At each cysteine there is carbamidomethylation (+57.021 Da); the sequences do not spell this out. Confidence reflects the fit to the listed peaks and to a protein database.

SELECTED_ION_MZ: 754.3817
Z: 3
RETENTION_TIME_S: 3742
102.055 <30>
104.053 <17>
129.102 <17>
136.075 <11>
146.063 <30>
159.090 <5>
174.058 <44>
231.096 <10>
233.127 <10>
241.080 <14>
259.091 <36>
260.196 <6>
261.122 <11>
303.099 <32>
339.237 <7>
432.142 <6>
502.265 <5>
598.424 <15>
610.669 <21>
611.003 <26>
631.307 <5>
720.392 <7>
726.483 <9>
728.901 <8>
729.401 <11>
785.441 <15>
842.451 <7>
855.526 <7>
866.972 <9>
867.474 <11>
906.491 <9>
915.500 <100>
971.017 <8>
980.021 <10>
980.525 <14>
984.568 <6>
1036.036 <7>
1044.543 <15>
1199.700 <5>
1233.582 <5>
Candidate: (+42.01)-MEEPYLQESKEEGAPLKLK
How sure: 0.99
Other contenders: none found
PTMs: acetylation on the N-terminus; Calculated monoisotopic mass: 2260.1297 Da; Precursor mass error: -2.8 ppm; Matched intensity: 97%; Protein: Polyhomeotic-like protein 2 (PHC2, Q8IXK0); Position in protein: 623-641; Neutral mass: 2260.123 Da; Order not fixed by the main ion series: Q7-E8, S9-K10, G13-A14, P15-K17, L18-K19
Peak annotations:
y2: 260.196
y5: 598.424
y7: 726.483
y8: 855.526
y9: 984.568
y11: 1199.700
y13(2+): 728.901
y14(2+): 785.441
y15(2+): 866.972
y16(2+): 915.500
y16(3+): 610.669
y17(2+): 980.021
y18(2+): 1044.543
b1: 174.058
b2: 303.099
b3: 432.142
y1-H2O: 129.102
y13-NH3(2+): 720.392
y16-H2O(2+): 906.491
y17-H2O(2+): 971.017
y18-NH3(2+): 1036.036
a1: 146.063
internal EE-CO: 231.096
internal PY-CO: 233.127
internal EE-H2O: 241.080
internal EE: 259.091
internal PY: 261.122
internal PLK: 339.237
internal PYLQ: 502.265
internal PYLQE: 631.307
immonium E: 102.055
immonium M: 104.053
immonium Y: 136.075
y16(3+) iso1: 611.003
y13(2+) iso1: 729.401
y15(2+) iso1: 867.474
y17(2+) iso1: 980.525

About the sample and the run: In terms of species, the sample is from Homo sapiens. Experimental condition: extract: whole proteome; method: triplex SILAC (light/medium/heavy), basic reversed-phase fractionation, Q Exactive; silac mix: light lenalidomide 1 uM, medium lenalidomide 10 uM, heavy DMSO; fraction: 20. Which fragmentation method? HCD.